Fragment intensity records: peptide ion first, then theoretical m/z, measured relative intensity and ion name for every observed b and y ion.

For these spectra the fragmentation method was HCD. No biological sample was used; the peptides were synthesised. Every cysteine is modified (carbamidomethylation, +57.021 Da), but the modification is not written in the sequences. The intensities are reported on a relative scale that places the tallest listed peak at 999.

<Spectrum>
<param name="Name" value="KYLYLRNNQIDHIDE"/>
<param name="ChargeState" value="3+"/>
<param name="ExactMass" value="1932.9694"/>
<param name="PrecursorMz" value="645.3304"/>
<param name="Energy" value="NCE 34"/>
<MZ>148.060 263.087 292.166 376.171 476.274 513.230 533.296 568.313 597.325 628.257 653.867 681.397 683.839 711.380 821.913 837.498 903.444</MZ>
<RelativeIntensity>999 524 256 109 69 314 78 71 172 168 62 26 88 554 420 62 343</RelativeIntensity>
<annotation>"y1+" "y2+" "b2+" "y3+" "b7++" "y4+" "b8++" "b4+" "b9++" "y5+" "b10++" "b5+" "y11++" "b11++" "y13++" "b6+" "y14++"</annotation>
</Spectrum>

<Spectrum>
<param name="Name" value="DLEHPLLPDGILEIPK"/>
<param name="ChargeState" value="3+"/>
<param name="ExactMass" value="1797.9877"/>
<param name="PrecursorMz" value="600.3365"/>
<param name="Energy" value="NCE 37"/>
<MZ>147.113 229.118 244.166 296.640 300.192 353.182 357.250 358.161 385.245 409.724 486.292 491.284 495.220 544.275 592.273 599.376 705.357 712.460 769.482 818.441 884.509 915.493 981.562 1030.520 1087.542 1200.626 1304.782</MZ>
<RelativeIntensity>106 58 999 3 14 5 138 22 20 4 90 106 515 4 140 230 381 16 83 236 82 3 45 8 47 10 2</RelativeIntensity>
<annotation>"y1+" "b2+" "y2+" "b5++" "y5++" "b6++" "y3+" "b3+" "y7++" "b7++" "y4+" "y9++" "b4+" "b10++" "b5+" "y5+" "b6+" "y6+" "y7+" "b7+" "y8+" "b8+" "y9+" "b9+" "b10+" "b11+" "y12+"</annotation>
</Spectrum>

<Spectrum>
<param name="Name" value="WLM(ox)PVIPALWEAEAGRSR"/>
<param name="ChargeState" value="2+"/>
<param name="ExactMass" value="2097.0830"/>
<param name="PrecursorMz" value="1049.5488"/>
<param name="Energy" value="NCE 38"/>
<MZ>175.119 262.151 300.171 447.206 475.274 546.311 671.847 728.389 746.390 826.449 924.501 1061.512 1342.686 1651.891</MZ>
<RelativeIntensity>268 76 621 350 55 263 806 99 275 636 252 79 999 68</RelativeIntensity>
<annotation>"y1+" "y2+" "b2+" "b3+" "y4+" "y5+" "y12++" "y13++" "y7+" "y15++" "b8+" "y9+" "y12+" "y15+"</annotation>
</Spectrum>

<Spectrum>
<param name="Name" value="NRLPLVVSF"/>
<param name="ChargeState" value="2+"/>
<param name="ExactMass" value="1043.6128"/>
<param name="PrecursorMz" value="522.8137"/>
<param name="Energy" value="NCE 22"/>
<MZ>166.086 253.118 271.151 297.690 347.224 352.187 384.235 396.758 440.274 451.255 481.288 594.372 661.392 693.441 774.476 792.509 879.541</MZ>
<RelativeIntensity>206 875 10 5 115 172 45 382 345 16 5 113 26 722 7 999 175</RelativeIntensity>
<annotation>"y1+" "y2+" "b2+" "b5++" "b6++" "y3+" "b3+" "b7++" "b8++" "y4+" "b4+" "b5+" "y6+" "b6+" "y7+" "b7+" "b8+"</annotation>
</Spectrum>

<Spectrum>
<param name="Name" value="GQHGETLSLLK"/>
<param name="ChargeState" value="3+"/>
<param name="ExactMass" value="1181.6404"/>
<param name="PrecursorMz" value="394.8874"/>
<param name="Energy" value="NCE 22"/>
<MZ>147.113 186.087 187.144 230.660 255.109 260.197 287.202 305.633 323.146 337.726 362.175 373.281 405.691 460.313 499.287 509.210 573.397 610.258 674.445 723.342 810.374 923.458</MZ>
<RelativeIntensity>90 12 51 98 37 154 67 128 18 35 68 134 16 999 34 128 194 285 57 46 8 11</RelativeIntensity>
<annotation>"y1+" "b2+" "y3++" "y4++" "b5++" "y2+" "y5++" "b6++" "b3+" "y6++" "b7++" "y3+" "b8++" "y4+" "y9++" "b5+" "y5+" "b6+" "y6+" "b7+" "b8+" "b9+"</annotation>
</Spectrum>

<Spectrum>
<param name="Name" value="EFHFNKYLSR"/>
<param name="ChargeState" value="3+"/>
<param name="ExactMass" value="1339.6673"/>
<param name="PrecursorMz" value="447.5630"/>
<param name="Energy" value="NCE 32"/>
<MZ>175.119 188.121 262.151 269.653 277.118 333.700 375.235 390.722 414.177 464.256 532.785 538.298 561.246 606.320 666.393 675.289 780.436 803.383 927.505</MZ>
<RelativeIntensity>239 10 362 41 13 42 999 53 143 138 231 758 35 21 88 36 118 14 100</RelativeIntensity>
<annotation>"y1+" "y3++" "y2+" "y4++" "b2+" "y5++" "y3+" "y6++" "b3+" "y7++" "y8++" "y4+" "b4+" "y9++" "y5+" "b5+" "y6+" "b6+" "y7+"</annotation>
</Spectrum>

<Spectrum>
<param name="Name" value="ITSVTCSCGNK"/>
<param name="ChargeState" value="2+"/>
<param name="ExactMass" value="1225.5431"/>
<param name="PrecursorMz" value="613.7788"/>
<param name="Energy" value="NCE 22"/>
<MZ>147.113 215.139 261.156 302.171 318.177 401.239 413.663 463.197 478.208 502.287 506.713 557.237 565.240 662.318 725.271 749.350 826.318 909.380 925.387 966.402 1012.419 1080.445 1113.466</MZ>
<RelativeIntensity>36 572 17 52 44 98 57 26 42 60 247 240 94 24 253 9 730 12 165 7 999 20 167</RelativeIntensity>
<annotation>"y1+" "b2+" "y2+" "b3+" "y3+" "b4+" "y7++" "y8++" "y4+" "b5+" "y9++" "y10++" "y5+" "b6+" "y6+" "b7+" "y7+" "b8+" "y8+" "b9+" "y9+" "b10+" "y10+"</annotation>
</Spectrum>